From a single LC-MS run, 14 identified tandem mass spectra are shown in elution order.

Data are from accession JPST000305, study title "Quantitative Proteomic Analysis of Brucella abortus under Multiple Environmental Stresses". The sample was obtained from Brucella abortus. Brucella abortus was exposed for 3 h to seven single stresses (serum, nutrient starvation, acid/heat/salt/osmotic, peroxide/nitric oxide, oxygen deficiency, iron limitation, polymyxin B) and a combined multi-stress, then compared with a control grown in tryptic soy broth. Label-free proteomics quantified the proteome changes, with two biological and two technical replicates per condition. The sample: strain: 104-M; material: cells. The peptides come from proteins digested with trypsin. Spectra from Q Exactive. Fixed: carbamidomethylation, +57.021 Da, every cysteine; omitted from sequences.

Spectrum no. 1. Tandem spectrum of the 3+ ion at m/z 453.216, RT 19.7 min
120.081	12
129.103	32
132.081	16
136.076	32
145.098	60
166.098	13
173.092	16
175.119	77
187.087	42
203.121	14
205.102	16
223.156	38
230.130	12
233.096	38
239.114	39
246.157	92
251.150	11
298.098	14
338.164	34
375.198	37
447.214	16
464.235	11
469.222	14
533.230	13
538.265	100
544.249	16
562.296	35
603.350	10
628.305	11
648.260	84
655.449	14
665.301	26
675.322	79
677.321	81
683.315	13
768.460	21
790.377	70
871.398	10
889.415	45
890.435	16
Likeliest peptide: HTMVVDHYEAR (prob. 0.99)
Interpreted peaks: 538.265 [y4], 246.157 [y2], 675.322 [y5], 175.119 [y1], 889.415 [y7], 239.114 [b2], 233.096 [TM internal], 375.198 [y3], 338.164 [y5++], 136.076 [Imm-Y], 665.301 [b6-H2O], 205.102 [TM-CO internal], 447.214 [prec-H2O+++], 469.222 [b4], 683.315 [b6], 871.398 [y7-H2O]

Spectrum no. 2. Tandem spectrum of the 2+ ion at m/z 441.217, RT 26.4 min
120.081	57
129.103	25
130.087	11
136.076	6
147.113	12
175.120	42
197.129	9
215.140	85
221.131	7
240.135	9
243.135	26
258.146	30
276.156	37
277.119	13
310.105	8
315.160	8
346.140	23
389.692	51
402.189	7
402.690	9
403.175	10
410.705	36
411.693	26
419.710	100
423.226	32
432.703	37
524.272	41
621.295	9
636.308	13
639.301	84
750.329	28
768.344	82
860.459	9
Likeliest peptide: LEDTFEK (prob. 0.99)
Interpreted peaks: 215.140 [a2], 639.301 [y5], 768.344 [y6], 120.081 [Imm-F], 524.272 [y4], 276.156 [y2], 432.703 [prec-NH3++], 423.226 [y3], 258.146 [y2-H2O], 750.329 [y6-H2O], 243.135 [b2], 129.103 [y1-H2O], 277.119 [FE internal], 147.113 [y1], 130.087 [y1-NH3], 621.295 [y5-H2O]

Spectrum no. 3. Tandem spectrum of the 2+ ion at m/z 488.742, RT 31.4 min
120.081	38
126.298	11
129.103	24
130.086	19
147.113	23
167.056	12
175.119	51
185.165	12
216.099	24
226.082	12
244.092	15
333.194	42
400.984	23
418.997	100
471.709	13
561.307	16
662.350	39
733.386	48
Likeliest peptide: NEATEVWK (prob. 0.99)
Interpreted peaks: 733.386 [y6], 333.194 [y2], 662.350 [y5], 216.099 [a2], 129.103 [y1-H2O], 147.113 [y1], 130.086 [y1-NH3], 561.307 [y4], 244.092 [b2], 226.082 [b2-H2O]

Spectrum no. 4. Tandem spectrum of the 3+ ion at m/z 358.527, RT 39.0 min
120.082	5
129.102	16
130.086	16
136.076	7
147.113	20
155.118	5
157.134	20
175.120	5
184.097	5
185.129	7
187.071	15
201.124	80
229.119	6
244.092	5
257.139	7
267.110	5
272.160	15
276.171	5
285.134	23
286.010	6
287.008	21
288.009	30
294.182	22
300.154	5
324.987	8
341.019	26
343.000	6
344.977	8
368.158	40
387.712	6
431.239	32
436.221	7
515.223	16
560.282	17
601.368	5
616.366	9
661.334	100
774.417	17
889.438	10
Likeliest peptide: DIALADNSVR (prob. 0.85)
Interpreted peaks: 661.334 [y6], 201.124 [a2], 774.417 [y7], 272.160 [a3], 229.119 [b2], 387.712 [y7++], 175.120 [y1], 300.154 [b3]

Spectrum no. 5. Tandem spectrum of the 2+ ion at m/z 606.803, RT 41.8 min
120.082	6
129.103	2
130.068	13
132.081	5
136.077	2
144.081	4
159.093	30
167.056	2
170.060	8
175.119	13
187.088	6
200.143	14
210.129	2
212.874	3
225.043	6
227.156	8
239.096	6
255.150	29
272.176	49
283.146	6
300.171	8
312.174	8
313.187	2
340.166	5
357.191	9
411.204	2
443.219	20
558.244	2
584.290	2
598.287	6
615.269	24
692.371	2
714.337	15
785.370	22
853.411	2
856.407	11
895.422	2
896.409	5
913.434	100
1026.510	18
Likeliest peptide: WLGAAVGDMHR (prob. 0.99)
Interpreted peaks: 913.434 [y9], 272.176 [a2], 159.093 [Imm-W], 615.269 [y5], 785.370 [y7], 443.219 [y3], 1026.510 [y10], 714.337 [y6], 175.119 [y1], 856.407 [y8], 357.191 [b3], 300.171 [b2], 312.174 [y2], 598.287 [prec-NH3++], 896.409 [y9-NH3], 895.422 [y9-H2O], 313.187 [LGAA internal], 558.244 [y4]

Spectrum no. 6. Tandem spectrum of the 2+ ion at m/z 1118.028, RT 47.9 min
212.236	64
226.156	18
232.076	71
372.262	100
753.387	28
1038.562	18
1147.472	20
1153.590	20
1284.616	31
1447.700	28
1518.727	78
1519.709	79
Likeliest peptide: ACIDTGVAYMDTAIHEDPKK (prob. 0.90)
Interpreted peaks: 372.262 [y3], 1518.727 [y13], 232.076 [b2], 1284.616 [y11], 1447.700 [y12], 753.387 [y6], 1153.590 [y10], 1038.562 [y9], 226.156 [PK internal]

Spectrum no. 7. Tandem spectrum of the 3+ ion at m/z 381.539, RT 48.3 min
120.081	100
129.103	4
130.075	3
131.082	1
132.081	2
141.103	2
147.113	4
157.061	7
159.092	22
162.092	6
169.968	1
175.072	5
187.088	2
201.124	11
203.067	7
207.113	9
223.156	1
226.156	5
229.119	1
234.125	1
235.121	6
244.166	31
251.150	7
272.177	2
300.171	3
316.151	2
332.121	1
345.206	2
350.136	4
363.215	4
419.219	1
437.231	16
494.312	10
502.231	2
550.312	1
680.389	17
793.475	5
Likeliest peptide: FSDLWLHPK (prob. 0.99)
Interpreted peaks: 120.081 [Imm-F], 244.166 [y2], 159.092 [Imm-W], 680.389 [y5], 437.231 [WLH internal], 201.124 [DL-CO internal], 494.312 [y4], 207.113 [a2], 203.067 [SD internal], 251.150 [LH internal], 235.121 [HP internal], 226.156 [y2-H2O], 175.072 [SD-CO internal], 793.475 [y6], 147.113 [y1], 129.103 [y1-H2O], 363.215 [y3-H2O], 350.136 [b3], 300.171 [LW internal], 502.231 [SDLW internal], 272.177 [LW-CO internal], 316.151 [SDL internal], 223.156 [LH-CO internal], 550.312 [LWLH internal], 229.119 [DL internal], 332.121 [b3-H2O]

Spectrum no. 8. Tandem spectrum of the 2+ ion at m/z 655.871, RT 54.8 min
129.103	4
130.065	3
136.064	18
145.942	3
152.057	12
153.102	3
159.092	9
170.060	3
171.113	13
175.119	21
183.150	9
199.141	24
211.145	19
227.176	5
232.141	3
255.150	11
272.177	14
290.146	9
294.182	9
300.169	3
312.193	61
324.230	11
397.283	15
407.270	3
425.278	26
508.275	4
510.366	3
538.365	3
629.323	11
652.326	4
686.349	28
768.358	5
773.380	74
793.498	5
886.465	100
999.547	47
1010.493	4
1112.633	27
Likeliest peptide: TPLIISGPLEDR (prob. 0.99)
Interpreted peaks: 886.465 [y8], 773.380 [y7], 312.193 [b3], 999.547 [y9], 686.349 [y6], 1112.633 [y10], 425.278 [b4], 175.119 [y1], 211.145 [PL internal], 397.283 [a4], 171.113 [a2], 324.230 [PLI internal], 629.323 [y5], 294.182 [b3-H2O], 290.146 [y2], 183.150 [PL-CO internal], 227.176 [LI internal], 538.365 [b5], 407.270 [b4-H2O], 510.366 [a5]

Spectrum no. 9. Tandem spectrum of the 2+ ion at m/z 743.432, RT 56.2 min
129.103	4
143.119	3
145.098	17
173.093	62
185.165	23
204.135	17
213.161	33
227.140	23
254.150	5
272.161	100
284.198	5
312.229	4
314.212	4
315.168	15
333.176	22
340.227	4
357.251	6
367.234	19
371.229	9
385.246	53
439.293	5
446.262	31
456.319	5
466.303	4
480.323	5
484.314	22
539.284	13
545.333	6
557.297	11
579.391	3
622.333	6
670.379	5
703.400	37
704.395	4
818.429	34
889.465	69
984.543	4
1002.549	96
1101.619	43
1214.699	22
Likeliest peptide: TAVLVLADGTVIEGK (prob. 0.99)
Interpreted peaks: 272.161 [b3], 1002.549 [y10], 889.465 [y9], 173.093 [b2], 385.246 [b4], 1101.619 [y11], 703.400 [y7], 818.429 [y8], 213.161 [VL internal], 446.262 [y4], 185.165 [VL-CO internal], 333.176 [y3], 1214.699 [y12], 484.314 [b5], 367.234 [b4-H2O], 145.098 [a2], 204.135 [y2], 315.168 [y3-H2O], 371.229 [GTVI internal], 357.251 [a4], 545.333 [y5], 254.150 [b3-H2O], 284.198 [AVL internal], 456.319 [a5], 312.229 [VLV internal], 466.303 [b5-H2O], 984.543 [y10-H2O], 129.103 [y1-H2O], 579.391 [b6-H2O]

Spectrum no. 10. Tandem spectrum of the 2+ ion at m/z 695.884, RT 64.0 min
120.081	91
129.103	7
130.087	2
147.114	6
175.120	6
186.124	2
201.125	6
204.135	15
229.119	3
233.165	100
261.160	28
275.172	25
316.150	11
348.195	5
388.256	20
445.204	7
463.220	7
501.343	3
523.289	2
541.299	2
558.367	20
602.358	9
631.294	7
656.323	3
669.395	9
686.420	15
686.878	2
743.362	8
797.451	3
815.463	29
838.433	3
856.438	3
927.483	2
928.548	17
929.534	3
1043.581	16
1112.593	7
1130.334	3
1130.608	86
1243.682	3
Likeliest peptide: FLSDLEQGLLAGK (prob. 0.99)
Interpreted peaks: 233.165 [a2], 120.081 [Imm-F], 1130.608 [y11], 815.463 [y8], 261.160 [b2], 275.172 [y3], 558.367 [y6], 388.256 [y4], 928.548 [y9], 1043.581 [y10], 686.420 [y7], 204.135 [y2], 316.150 [LSD internal], 669.395 [y7-NH3], 1112.593 [y11-H2O], 463.220 [b4], 129.103 [y1-H2O], 147.114 [y1], 201.125 [LS internal], 348.195 [b3], 797.451 [y8-H2O], 229.119 [DL internal], 501.343 [y5], 1243.682 [y12], 186.124 [y2-H2O], 686.878 [prec-H2O++], 130.087 [y1-NH3]

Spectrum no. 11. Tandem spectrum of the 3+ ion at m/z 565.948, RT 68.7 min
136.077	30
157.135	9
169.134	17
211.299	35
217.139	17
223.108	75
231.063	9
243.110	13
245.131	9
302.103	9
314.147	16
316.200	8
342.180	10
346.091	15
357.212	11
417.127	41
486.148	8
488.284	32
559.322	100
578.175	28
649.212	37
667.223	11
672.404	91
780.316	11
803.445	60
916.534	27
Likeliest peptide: SYDDDAILMLANQVK (prob. 0.90)
Interpreted peaks: 559.322 [y5], 672.404 [y6], 223.108 [a2], 803.445 [y7], 417.127 [DDDA internal], 649.212 [b6-H2O], 488.284 [y4], 136.077 [Imm-Y], 578.175 [b5-H2O], 916.534 [y8], 217.139 [LM-CO internal], 314.147 [ANQ internal], 346.091 [DDD internal], 243.110 [NQ internal], 780.316 [b7], 667.223 [b6], 357.212 [y3-NH3], 342.180 [NQV internal], 231.063 [DD internal], 245.131 [LM internal]

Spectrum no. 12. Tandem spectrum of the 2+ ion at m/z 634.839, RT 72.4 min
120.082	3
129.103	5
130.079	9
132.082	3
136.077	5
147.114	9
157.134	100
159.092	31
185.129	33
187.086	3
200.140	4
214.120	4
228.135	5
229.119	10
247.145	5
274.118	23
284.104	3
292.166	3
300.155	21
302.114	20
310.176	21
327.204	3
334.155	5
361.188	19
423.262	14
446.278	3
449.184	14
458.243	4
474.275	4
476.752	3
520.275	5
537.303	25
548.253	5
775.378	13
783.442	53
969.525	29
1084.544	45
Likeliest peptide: ALDWFVNLYK (prob. 0.99)
Interpreted peaks: 157.134 [a2], 783.442 [y6], 1084.544 [y8], 185.129 [b2], 159.092 [Imm-W], 969.525 [y7], 537.303 [y4], 274.118 [DW-CO internal], 310.176 [y2], 300.155 [b3], 302.114 [DW internal], 361.188 [FVN internal], 449.184 [DWF internal], 423.262 [y3], 229.119 [LD internal], 147.114 [y1], 548.253 [DWFV internal], 136.077 [Imm-Y], 520.275 [y4-NH3], 228.135 [NL internal], 334.155 [WF internal], 247.145 [FV internal], 129.103 [y1-H2O], 474.275 [FVNL internal], 214.120 [VN internal], 200.140 [NL-CO internal], 327.204 [VNL internal], 292.166 [y2-H2O], 476.752 [y7-NH3++], 120.082 [Imm-F]

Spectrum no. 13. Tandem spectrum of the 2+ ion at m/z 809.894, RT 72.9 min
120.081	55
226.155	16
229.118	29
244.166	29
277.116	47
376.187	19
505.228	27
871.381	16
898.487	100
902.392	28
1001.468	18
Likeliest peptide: DLFEIVWNEGGDPK (prob. 0.90)
Interpreted peaks: 120.081 [Imm-F], 277.116 [FE internal], 229.118 [b2], 244.166 [y2], 902.392 [y8], 505.228 [b4], 376.187 [b3], 1001.468 [y9], 226.155 [y2-H2O]

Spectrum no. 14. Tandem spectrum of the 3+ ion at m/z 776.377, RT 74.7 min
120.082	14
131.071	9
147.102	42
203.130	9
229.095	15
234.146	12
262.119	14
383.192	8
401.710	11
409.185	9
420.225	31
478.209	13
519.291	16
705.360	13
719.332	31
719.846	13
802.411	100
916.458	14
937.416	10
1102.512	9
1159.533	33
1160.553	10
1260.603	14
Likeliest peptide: GGNFFNFVAITGGENPGEVWSK (prob. 0.90)
Interpreted peaks: 802.411 [y7], 1159.533 [y11], 420.225 [y3], 519.291 [y4], 229.095 [b3], 120.082 [Imm-F], 1260.603 [y12], 916.458 [y8], 262.119 [NF internal], 705.360 [y6], 234.146 [y2], 401.710 [y7++], 937.416 [b9-NH3], 1102.512 [y10], 383.192 [PGEV internal]